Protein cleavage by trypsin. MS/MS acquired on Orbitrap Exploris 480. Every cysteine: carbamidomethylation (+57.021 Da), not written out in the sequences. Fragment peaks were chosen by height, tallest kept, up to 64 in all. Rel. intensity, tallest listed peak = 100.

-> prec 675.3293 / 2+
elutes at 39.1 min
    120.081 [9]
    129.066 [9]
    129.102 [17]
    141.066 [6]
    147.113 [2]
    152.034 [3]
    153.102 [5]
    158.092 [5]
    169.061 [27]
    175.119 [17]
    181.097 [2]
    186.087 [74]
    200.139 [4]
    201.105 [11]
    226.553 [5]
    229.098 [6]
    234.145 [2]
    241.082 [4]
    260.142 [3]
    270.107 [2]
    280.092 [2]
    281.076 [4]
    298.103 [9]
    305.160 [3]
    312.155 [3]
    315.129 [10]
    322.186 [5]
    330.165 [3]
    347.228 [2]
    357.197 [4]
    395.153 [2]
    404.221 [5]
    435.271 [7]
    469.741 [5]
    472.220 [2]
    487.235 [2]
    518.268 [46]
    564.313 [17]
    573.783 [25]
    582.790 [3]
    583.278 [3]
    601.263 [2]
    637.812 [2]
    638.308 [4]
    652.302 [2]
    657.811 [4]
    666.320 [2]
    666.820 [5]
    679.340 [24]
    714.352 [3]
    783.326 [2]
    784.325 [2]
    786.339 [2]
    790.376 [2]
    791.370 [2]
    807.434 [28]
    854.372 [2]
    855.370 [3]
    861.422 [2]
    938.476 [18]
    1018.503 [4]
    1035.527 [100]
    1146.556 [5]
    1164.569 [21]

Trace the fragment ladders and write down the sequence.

Precursor at m/z 675.3293 and 2+, hence neutral mass 1348.644 Da.

Series: y; read from: C-terminus; start: water plus a proton (19.018):
y1 175.119: +156.101 = R
y2 322.186: +147.067 = F
y3 435.271: +113.085 = L/I
y4 564.313: +129.042 = E
y5 679.340: +115.027 = D
y6 807.434: +128.094 = K
y7 938.476: +131.042 = M
y8 1035.527: +97.051 = P
y9 1164.569: +129.042 = E
How far from the last y ion to MH+? 185.08 = a gap consistent with A + N, or G + Q

In the b series, reading runs from the N-terminus and begins at a proton (1.007):
b2 186.087: +185.080 = a gap consistent with A + N, or G + Q
b3 315.129: +129.042 = E
b? 786.339: +471.210 = unidentified residues

Putting the steps together: <185.080>EPMKDELFR. This is not a full sequence. I and L are not distinguished.

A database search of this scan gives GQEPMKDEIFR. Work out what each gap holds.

185.080 Da is GQ, whose residues add up to 185.080.
Whole peptide: calculated 1348.645 Da, measured 1348.644.

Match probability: 0.99
Ion assignments:
* 175.119 = y(1)
* 322.186 = y(2)
* 435.271 = y(3)
* 564.313 = y(4)
* 679.340 = y(5)
* 807.434 = y(6)
* 404.221 = y(6)++
* 938.476 = y(7)
* 469.741 = y(7)++
* 1035.527 = y(8)
* 518.268 = y(8)++
* 1164.569 = y(9)
* 582.790 = y(9)++
* 186.087 = b(2)
* 315.129 = b(3)
* 786.339 = b(7)
* 305.160 = y(2)-NH3
* 1018.503 = y(8)-NH3
* 1146.556 = y(9)-H2O
* 573.783 = y(9)-H2O++
* 637.812 = y(10)-H2O++
* 638.308 = y(10)-NH3++
* 169.061 = b(2)-NH3
* 298.103 = b(3)-NH3
* 395.153 = b(4)-NH3
* 158.092 = a(2)
* 666.320 = p-H2O++
* 666.820 = p-NH3++
* 201.105 = internal PM-CO
* 229.098 = internal PM
* 260.142 = internal MK
* 357.197 = internal PMK
* 472.220 = internal PMKD
* 601.263 = internal PMKDE
* 714.352 = internal PMKDEI
* 120.081 = F immonium